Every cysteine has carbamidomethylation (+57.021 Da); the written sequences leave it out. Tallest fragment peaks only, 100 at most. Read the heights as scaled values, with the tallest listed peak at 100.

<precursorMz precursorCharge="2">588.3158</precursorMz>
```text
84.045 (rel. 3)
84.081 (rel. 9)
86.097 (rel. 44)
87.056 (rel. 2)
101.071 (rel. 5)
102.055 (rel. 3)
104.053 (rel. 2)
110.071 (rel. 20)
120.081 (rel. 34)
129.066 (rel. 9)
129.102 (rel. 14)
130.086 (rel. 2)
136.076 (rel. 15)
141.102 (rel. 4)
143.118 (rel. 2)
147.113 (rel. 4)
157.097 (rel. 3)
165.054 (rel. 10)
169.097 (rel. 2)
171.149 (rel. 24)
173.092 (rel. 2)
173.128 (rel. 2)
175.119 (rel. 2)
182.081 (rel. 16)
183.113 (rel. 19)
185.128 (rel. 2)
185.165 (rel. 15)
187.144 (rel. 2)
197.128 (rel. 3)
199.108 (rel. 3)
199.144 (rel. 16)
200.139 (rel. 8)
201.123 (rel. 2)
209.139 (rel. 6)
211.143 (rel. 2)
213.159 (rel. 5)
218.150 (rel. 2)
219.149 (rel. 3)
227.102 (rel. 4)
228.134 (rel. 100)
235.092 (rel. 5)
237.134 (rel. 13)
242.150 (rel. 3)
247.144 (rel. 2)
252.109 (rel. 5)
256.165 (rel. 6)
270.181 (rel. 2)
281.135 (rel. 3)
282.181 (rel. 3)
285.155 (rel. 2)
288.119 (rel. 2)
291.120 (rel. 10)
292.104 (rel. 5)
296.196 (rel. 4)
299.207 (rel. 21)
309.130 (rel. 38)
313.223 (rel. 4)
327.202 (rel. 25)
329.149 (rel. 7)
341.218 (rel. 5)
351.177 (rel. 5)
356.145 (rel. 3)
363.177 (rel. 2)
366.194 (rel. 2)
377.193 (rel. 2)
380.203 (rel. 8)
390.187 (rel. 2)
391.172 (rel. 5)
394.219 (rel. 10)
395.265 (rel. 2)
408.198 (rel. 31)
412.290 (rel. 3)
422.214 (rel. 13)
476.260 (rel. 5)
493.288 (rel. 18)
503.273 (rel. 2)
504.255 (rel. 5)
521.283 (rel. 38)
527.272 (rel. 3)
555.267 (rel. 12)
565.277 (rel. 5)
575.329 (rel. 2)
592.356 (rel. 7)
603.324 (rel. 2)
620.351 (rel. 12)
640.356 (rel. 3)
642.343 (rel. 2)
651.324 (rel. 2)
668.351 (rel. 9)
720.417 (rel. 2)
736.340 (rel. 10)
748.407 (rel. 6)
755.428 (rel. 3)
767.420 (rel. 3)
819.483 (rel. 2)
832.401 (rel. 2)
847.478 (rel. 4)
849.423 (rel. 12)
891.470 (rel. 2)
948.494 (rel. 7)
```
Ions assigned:
182.081,y1
329.149,y2
565.277,y4
736.340,y6
849.423,y7
948.494,y8
129.066,b2
228.134,b3
327.202,b4
748.407,b8
847.478,b9
832.401,y7-NH3
366.194,b8-NH3++
101.071,a2
200.139,a3
299.207,a4
720.417,a8
819.483,a9
256.165,internal-GVV
270.181,internal-VIG
285.155,internal-IGN
309.130,internal-GNH
351.177,internal-NHV
408.198,internal-GNHV
422.214,internal-IGNH
86.097,L/I immonium
87.056,N immonium
110.071,H immonium
120.081,F immonium
136.076,Y immonium
Assignment: AGVVIGNHVFY (0.99)
PTMs: none | Elemental formula: C56H82N14O14 | Monoisotopic mass: 1174.6135 Da | Precursor error: +3.0 ppm | Matched intensity: 53% | Bonds covered: 8 of 10 | Protein: SH3 domain protein (sleB_3, C7G5R8) | Location: 462-472

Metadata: The sample originates from Roseburia intestinalis L1-82. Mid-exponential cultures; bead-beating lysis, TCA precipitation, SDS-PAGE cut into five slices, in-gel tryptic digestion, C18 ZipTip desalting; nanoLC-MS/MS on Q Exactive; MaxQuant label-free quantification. Sample details: strain: L1-82; genome: PRJNA30005; medium: YCFA with 0.5% glucose; time: mid-exponential phase. Cleaved with trypsin. Instrument used: Q Exactive. Fragmentation used: HCD.